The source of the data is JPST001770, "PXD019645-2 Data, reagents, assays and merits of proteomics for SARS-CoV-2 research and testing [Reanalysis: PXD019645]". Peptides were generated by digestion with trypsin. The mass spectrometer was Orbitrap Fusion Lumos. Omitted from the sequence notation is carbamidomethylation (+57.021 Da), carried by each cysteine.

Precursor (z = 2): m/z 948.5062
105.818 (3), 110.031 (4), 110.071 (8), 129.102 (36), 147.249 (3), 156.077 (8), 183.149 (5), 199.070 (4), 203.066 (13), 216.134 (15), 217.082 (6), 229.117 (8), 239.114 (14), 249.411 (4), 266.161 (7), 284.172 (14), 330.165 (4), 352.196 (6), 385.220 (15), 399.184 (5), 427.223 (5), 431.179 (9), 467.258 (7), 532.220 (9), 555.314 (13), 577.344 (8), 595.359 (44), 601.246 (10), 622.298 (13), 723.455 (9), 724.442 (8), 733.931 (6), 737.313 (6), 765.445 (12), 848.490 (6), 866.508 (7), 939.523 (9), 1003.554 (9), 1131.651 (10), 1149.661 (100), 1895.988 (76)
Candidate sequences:
  SDLDTSKPLSEKPITHK (very strong, 99%)
Modifications: none
Precursor mass error: -1.1 ppm
Matched intensity: 67%
Precursor neutral mass: 1894.998 Da
Stretches of unproven order: S1-D2, L3-D4, S6-K7, P8-L9, S10-E11, P13-I14, H16-K17
Peak labels: 110.071 Imm-H, 129.102 y1-H2O, 199.070 int(DT-H2O), 203.066 b2, 216.134 int(SK), 217.082 int(DT), 229.117 int(DL), 239.114 int(TH), 266.161 y2-H2O, 284.172 y2, 330.165 int(LDT), 352.196 int(ITH), 385.220 y3, 431.179 b4, 532.220 b5, 555.314 int(PLSEK), 577.344 y5-H2O, 595.359 y5, 601.246 b6-H2O, 723.455 y6, 939.523 y8, 1131.651 y10-H2O, 1149.661 y10